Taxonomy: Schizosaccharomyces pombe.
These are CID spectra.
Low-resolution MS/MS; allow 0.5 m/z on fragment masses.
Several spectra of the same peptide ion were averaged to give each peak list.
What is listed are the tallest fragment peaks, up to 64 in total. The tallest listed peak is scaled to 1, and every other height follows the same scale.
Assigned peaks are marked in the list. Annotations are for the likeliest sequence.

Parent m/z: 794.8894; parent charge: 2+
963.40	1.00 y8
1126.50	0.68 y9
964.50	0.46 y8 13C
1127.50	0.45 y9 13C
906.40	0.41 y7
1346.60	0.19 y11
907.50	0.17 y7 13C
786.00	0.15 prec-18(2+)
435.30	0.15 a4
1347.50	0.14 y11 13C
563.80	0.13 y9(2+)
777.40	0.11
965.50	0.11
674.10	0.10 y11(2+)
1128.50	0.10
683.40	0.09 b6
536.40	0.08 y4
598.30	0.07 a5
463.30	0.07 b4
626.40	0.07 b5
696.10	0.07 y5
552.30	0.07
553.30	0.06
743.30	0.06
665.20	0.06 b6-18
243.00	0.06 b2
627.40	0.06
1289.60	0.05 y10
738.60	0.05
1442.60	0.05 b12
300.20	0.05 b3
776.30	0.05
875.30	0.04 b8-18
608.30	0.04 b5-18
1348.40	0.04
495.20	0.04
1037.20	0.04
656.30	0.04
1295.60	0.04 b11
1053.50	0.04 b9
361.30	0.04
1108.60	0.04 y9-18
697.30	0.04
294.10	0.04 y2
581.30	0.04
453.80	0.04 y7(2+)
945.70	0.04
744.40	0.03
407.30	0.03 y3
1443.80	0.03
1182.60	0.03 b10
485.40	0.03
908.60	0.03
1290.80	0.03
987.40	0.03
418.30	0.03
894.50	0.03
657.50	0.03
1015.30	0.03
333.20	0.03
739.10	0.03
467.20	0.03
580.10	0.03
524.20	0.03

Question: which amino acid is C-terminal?
Lysine (K).

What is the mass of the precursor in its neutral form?
Multiplying (m/z − 1.00728) by 2 gives a neutral mass of 1587.764 Da.

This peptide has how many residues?
It contains 13 residues.

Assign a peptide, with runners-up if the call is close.
LEGYYGPLC(cam)ELFK (prob. 99%)

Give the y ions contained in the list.
y2, y3, y4, y5, y7, y8, y9, y10 and y11.

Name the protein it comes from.
Structural maintenance of chromosomes protein 3 (psm3, O42649), residues 521 to 533.

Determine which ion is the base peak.
The identity of the m/z 963.40 peak is y8: the last 8 residues (GPLCELFK), charge 1+.